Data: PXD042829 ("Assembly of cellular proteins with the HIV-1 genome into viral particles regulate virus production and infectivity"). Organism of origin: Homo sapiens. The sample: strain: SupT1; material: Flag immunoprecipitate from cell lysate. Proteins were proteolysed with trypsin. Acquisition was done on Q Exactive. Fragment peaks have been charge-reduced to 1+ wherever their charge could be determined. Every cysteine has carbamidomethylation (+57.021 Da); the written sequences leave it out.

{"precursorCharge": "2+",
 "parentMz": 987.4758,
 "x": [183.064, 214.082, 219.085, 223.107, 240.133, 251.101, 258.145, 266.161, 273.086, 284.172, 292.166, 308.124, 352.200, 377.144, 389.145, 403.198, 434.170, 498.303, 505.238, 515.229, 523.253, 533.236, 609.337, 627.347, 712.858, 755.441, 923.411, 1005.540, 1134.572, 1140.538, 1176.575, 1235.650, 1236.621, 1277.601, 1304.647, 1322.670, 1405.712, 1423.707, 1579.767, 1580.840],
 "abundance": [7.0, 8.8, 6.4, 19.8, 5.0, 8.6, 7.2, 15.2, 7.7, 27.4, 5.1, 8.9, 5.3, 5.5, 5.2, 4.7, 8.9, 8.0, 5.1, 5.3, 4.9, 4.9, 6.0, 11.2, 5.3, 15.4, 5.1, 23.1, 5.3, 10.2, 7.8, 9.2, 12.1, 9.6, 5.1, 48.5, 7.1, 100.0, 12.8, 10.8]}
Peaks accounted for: {"b3-H2O": 214.08, "internal-SY-CO": 223.11, "internal-KE-H2O": 240.13, "internal-SY": 251.10, "internal-KE": 258.15, "y2-H2O": 266.16, "y2": 284.17, "internal-YK": 292.17, "internal-SYG": 308.12, "internal-TLH": 352.20, "b4-H2O": 377.14, "b5-H2O": 434.17, "y4": 498.30, "b6-H2O": 533.24, "y5-H2O": 609.34, "y5": 627.35, "y6": 755.44, "y8": 1005.54, "y9": 1134.57, "y11-H2O": 1304.65, "y11": 1322.67, "y12-H2O": 1405.71, "y12": 1423.71}
Peptide call: GSSYGVTSTESYKETLHK, probability 99%
PTMs: none | Calculated mass: 1972.9378 Da | Bond coverage: 8 of 17 | Source protein: RNA-binding protein 10 (RBM10, P98175) | Species: Homo sapiens | Order not fixed by the main ion series: G1-V6, S8-T9, S11-Y12, T15-L16, H17-K18